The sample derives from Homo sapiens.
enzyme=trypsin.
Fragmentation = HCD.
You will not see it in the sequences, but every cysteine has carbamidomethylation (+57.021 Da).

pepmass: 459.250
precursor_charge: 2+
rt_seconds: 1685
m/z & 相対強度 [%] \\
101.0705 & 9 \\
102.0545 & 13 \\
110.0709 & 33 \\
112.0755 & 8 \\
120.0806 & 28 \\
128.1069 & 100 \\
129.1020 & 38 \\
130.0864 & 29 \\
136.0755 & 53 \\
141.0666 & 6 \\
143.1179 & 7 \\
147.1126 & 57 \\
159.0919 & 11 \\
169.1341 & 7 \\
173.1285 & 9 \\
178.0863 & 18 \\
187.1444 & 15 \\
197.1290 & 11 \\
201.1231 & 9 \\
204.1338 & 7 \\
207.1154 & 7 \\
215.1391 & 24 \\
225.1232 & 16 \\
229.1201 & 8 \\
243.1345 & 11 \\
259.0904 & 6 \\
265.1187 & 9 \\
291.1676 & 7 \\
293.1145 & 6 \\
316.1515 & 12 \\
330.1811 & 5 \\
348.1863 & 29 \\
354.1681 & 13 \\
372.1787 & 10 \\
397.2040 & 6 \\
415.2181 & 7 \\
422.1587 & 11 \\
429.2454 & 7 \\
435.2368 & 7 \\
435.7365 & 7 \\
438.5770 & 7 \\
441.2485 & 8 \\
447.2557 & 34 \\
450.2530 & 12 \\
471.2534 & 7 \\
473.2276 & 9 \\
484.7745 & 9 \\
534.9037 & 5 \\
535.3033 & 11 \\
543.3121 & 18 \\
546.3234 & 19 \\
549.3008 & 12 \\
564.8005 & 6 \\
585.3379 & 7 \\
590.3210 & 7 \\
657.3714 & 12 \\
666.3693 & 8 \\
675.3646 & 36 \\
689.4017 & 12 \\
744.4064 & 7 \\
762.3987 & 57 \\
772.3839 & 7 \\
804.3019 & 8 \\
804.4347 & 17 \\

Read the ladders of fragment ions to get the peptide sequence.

For precursor m/z 459.250 and charge 2+: neutral mass 916.485 Da.

y ions, from the C-terminus, starting at water plus a proton (19.018):
y1 147.1126: +128.0948 = K
y2 204.1338: +57.0212 = G
y3 291.1676: +87.0338 = S
y4 348.1863: +57.0187 = G
y5 447.2557: +99.0694 = V
y6 546.3234: +99.0677 = V
y7 675.3646: +129.0412 = E
y8 762.3987: +87.0341 = S
Beyond the last y ion, up to the whole peptide (MH+): 155.09 = L/I with the terminal +42.01

Reading the b ions from the N-terminus, with a proton (1.007) as the start:
b2 243.1345: +242.1272 = maybe E + L/I, or K + N; order not shown
b3 372.1787: +129.0442 = E
b4 471.2534: +99.0747 = V

(ac)-LSEVVGSGK matches; calculated mass 916.487 Da. The steps do not tell L from I, so the letters chosen there are not shown by the ladders.

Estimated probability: 99%
Peak labels: immonium E at 102.0545, a1+ at 128.1069, y1-H2O+ at 129.1020, y1-NH3+ at 130.0864, y1+ at 147.1126, internal-EV-CO at 201.1231, y2+ at 204.1338, a2+ at 215.1391, b2-H2O+ at 225.1232, internal-EV at 229.1201, b2+ at 243.1345, y3+ at 291.1676, internal-SEV at 316.1515, y4-H2O+ at 330.1811, y4+ at 348.1863, b3-H2O+ at 354.1681, b3+ at 372.1787, internal-SEVV at 415.2181, y5-H2O+ at 429.2454, y5+ at 447.2557, p-H2O++ at 450.2530, b4+ at 471.2534, y6+ at 546.3234, y7+ at 675.3646, y8+ at 762.3987